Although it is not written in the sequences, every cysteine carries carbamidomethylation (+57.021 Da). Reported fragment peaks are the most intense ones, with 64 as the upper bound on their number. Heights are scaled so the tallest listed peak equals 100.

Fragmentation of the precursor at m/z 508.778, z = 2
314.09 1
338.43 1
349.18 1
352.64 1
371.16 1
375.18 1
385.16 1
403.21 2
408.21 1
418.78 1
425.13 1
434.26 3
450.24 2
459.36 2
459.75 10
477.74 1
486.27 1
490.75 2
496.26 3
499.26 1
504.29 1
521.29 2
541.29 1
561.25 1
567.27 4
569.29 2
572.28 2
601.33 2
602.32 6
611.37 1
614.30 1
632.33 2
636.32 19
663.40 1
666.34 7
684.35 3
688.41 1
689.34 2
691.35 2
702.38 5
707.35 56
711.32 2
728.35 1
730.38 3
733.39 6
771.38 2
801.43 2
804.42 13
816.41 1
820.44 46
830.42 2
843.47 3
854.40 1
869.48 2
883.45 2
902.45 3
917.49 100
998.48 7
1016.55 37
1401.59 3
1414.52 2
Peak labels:
mz,ion
375.18,STVS internal
434.26,y4
450.24,y9-H2O^2+
521.29,y5
636.32,y6
666.34,b7-H2O
684.35,b7
689.34,y7-H2O
707.35,y7
820.44,y8
917.49,y9
Best candidate: VPLADSTVSK (99%)
Modifications: none
Formula: C44H77N11O16
Matched intensity: 60%
Source protein: Alcohol dehydrogenase (PDIGIT_LOCUS6227, A0A9W4UBX2)
Taxon: Periconia digitata
Order not fixed by the main ion series: V8-K10

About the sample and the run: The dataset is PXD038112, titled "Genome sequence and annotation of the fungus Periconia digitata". The sample originates from Periconia digitata. The digest was prepared with trypsin. The mass spectrometer was timsTOF Pro.